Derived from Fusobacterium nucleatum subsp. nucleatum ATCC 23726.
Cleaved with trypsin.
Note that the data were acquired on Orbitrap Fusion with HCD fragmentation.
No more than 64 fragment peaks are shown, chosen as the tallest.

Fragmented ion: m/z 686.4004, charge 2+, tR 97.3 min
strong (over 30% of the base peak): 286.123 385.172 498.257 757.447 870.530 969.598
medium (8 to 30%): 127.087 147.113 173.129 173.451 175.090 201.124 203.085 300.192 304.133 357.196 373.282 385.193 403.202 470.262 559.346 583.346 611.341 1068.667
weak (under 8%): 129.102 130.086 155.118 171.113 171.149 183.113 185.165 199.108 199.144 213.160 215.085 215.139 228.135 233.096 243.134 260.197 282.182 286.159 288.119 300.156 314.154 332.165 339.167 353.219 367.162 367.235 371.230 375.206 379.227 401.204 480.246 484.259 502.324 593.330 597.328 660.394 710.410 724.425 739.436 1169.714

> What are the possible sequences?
{"AMTVVLPTGEIIK": "99%"}

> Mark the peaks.
| m/z | ion |
|---|---|
| 129.10 | y1-H2O |
| 130.09 | y1-NH3 |
| 147.11 | y1 |
| 171.11 | internal PT-CO |
| 171.15 | internal VV-CO |
| 173.13 | internal TV-CO |
| 175.09 | a2 |
| 183.11 | internal TV-H2O |
| 185.17 | internal VL-CO |
| 199.11 | internal PT |
| 199.14 | internal VV |
| 201.12 | internal TV |
| 203.09 | b2 |
| 213.16 | internal VL |
| 215.09 | internal MT-H2O |
| 215.14 | internal EI-CO |
| 233.10 | internal MT |
| 243.13 | internal EI |
| 260.20 | y2 |
| 282.18 | internal TVV-H2O |
| 286.12 | b3-H2O |
| 288.12 | internal TGE |
| 300.16 | internal GEI |
| 300.19 | internal TVV |
| 304.13 | b3 |
| 314.15 | internal MTV-H2O |
| 332.17 | internal MTV |
| 373.28 | y3 |
| 375.21 | a4 |
| 379.23 | y7^2 |
| 385.17 | internal PTGE |
| 385.19 | b4-H2O |
| 401.20 | internal TGEI |
| 403.20 | b4 |
| 484.26 | b5-H2O |
| 498.26 | internal PTGEI |
| 502.32 | y4 |
| 559.35 | y5 |
| 611.34 | internal PTGEII |
| 660.39 | y6 |
| 739.44 | y7-H2O |
| 757.45 | y7 |
| 870.53 | y8 |
| 969.60 | y9 |
| 1068.67 | y10 |
| 1169.71 | y11 |